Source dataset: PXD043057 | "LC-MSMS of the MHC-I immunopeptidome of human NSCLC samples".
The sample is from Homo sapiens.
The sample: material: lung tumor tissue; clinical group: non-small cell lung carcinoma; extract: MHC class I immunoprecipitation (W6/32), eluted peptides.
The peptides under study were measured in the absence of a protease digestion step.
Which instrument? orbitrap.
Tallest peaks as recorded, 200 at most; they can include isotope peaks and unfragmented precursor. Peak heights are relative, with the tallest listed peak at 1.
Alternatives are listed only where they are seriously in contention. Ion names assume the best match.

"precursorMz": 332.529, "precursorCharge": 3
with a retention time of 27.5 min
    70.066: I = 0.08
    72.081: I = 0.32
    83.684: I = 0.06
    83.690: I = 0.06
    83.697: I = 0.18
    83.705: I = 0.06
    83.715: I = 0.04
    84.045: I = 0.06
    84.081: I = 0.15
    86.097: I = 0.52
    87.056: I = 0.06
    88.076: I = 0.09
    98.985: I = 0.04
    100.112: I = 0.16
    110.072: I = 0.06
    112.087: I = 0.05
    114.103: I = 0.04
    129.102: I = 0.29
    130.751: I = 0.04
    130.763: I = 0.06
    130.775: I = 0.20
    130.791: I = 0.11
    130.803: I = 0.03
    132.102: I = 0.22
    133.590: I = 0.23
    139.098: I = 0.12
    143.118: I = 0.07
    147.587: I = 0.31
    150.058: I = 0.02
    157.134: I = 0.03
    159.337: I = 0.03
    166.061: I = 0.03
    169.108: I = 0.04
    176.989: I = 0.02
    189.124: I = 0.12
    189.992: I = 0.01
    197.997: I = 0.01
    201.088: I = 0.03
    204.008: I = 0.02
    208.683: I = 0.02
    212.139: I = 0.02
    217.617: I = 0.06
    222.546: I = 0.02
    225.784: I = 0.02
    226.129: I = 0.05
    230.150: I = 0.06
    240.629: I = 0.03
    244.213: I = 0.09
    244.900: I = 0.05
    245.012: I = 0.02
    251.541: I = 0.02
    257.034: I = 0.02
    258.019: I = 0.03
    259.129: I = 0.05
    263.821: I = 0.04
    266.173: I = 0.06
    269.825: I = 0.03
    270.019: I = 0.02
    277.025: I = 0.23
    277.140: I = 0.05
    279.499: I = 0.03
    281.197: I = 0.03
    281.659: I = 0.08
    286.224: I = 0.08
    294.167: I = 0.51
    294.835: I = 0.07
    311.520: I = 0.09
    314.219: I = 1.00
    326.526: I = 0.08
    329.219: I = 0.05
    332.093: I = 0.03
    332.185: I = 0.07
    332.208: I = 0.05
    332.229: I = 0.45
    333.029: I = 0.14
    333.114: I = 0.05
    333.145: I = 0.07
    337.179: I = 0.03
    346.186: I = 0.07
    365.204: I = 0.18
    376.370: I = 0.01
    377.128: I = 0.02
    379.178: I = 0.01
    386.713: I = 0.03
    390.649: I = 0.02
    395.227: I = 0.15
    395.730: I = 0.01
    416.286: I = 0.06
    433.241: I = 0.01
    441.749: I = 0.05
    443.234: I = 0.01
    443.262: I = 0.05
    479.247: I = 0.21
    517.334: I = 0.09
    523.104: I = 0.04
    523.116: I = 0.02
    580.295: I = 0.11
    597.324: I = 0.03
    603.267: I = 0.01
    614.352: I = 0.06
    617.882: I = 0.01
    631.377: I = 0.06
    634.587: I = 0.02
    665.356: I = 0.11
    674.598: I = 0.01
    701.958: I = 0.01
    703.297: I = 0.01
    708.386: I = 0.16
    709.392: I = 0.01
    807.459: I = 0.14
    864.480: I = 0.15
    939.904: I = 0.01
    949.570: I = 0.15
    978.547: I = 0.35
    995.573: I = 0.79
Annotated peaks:
- 132.102: y1+
- 189.124: y2+
- 416.286: y4+
- 517.334: y5+
- 631.377: y6+
- 294.167: b2+
- 147.587: b2++
- 365.204: b3+
- 479.247: b4+
- 580.295: b5+
- 708.386: b6+
- 807.459: b7+
- 864.480: b8+
- 614.352: y6-NH3+
- 277.140: b2-NH3+
- 346.186: b6-NH3++
- 395.227: b7-H2O++
- 266.173: a2+
- 326.526: parent-H2O+++
- 995.573: parent+
- 329.219: int TKV
- 443.262: int NTKV
- 72.081: imm(V)
- 84.081: imm(K-NH3)
- 86.097: imm(L/I)
- 87.056: imm(N)
- 110.072: imm(H)
- 112.087: imm(R-NH3)
- 395.730: b7-H2O++ 13C
- 709.392: b6+ 13C
Candidates, best first: {"RHANTKVGL": 0.99}
Modified residues: none; Formula: C42H74N16O12; Theoretical neutral mass: 994.5672 Da; Bond coverage: 7 of 8; Order not fixed by the main ion series: R1-H2